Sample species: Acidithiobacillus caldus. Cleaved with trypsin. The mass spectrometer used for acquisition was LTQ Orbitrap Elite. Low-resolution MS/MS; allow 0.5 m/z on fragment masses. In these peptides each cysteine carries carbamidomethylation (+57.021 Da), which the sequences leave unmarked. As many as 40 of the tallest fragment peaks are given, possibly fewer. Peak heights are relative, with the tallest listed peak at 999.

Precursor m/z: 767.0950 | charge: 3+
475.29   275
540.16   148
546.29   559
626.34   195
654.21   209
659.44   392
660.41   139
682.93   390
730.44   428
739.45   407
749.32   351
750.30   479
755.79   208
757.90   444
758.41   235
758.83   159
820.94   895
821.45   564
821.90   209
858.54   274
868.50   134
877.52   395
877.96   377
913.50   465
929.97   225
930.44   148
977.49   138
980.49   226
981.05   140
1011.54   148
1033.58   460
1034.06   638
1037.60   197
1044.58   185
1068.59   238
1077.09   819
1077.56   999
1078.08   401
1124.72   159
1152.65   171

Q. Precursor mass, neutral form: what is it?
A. Evaluating 3 × (m/z − 1.00728) gives 2298.263 Da.

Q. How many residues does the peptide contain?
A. A total of 23 residues.

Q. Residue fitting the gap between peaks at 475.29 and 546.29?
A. With a residue mass of 71.04, alanine (A) matches the gap of 71.00.

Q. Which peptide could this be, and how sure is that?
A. {"LIITGGALGSQLMDAQALAQLSK": "99%"}

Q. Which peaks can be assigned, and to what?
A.
m/z 475.29: y4
m/z 546.29: y5
m/z 659.44: y6
m/z 730.44: y7
m/z 858.54: y8
m/z 1044.58: y10
m/z 929.97: y19++
m/z 980.49: y20++
m/z 626.34: b7
m/z 739.45: b8
m/z 1011.54: b11
m/z 1124.72: b12
m/z 820.94: b17++
m/z 877.52: b18++
m/z 913.50: b19++
m/z 977.49: b20++
m/z 1034.06: b21++
m/z 1077.56: b22++
m/z 868.50: b18-H2O++
m/z 660.41: y6 isotope

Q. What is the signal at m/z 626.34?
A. At m/z 626.34 the ion is b7, which denotes the first 7 residues (LIITGGA), charge 1+.

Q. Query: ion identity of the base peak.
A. For m/z 1077.56, the assignment is b22++: the first 22 residues (LIITGGALGSQLMDAQALAQLS), charge 2+.

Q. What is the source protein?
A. Large ribosomal subunit protein uL10 (rplJ, A0A1E7YQY2), residues 105 to 127.

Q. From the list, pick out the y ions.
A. y4, y5, y6, y7, y8, y10, y19 and y20.